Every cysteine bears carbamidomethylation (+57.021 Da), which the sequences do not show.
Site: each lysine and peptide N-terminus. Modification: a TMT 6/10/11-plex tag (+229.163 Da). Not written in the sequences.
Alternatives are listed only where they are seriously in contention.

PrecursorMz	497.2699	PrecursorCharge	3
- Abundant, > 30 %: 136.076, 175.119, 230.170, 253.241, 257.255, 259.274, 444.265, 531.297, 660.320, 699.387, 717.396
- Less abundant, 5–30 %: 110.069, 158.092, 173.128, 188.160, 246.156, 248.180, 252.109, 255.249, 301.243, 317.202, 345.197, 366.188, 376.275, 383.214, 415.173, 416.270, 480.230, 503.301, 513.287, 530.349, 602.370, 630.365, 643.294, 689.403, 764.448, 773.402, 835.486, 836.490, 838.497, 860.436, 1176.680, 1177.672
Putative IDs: {"DVSVSLYNHAR": "firm"}
Precursor mass error: -0.6 ppm | Matched intensity: 59% | Source protein: Sulfotransferase domain-containing protein (MGAL_10B054533, A0A8B6GPR0) | Taxon: Mytilus galloprovincialis | Order not fixed by the main ion series: Y7-N8
Annotated peaks:
110.069,imm(H)
136.076,imm(Y)
158.092,y1-NH3
175.119,y1
230.170,cleaved tag
246.156,y2
252.109,internal-NH
317.202,a1
345.197,b1
366.188,y3-NH3
383.214,y3
415.173,internal-YNH
416.270,a2
444.265,b2
480.230,y4-NH3
503.301,a3
513.287,b3-H2O
531.297,b3
602.370,a4
630.365,b4
643.294,y5-NH3
660.320,y5
689.403,a5
699.387,b5-H2O
717.396,b5
773.402,y6
860.436,y7

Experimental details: Organism(s): Mytilus galloprovincialis. Conditions of this sample: run type: fraction series; material: gills; mixed conditions: control, solvent control (acetone) and TDCPP 10 µg/L at 7 and 28 days; extract: high pH reversed-phase peptide fraction; fraction: fraction 7. The enzyme used for digestion was trypsin. Run on LTQ Orbitrap Elite.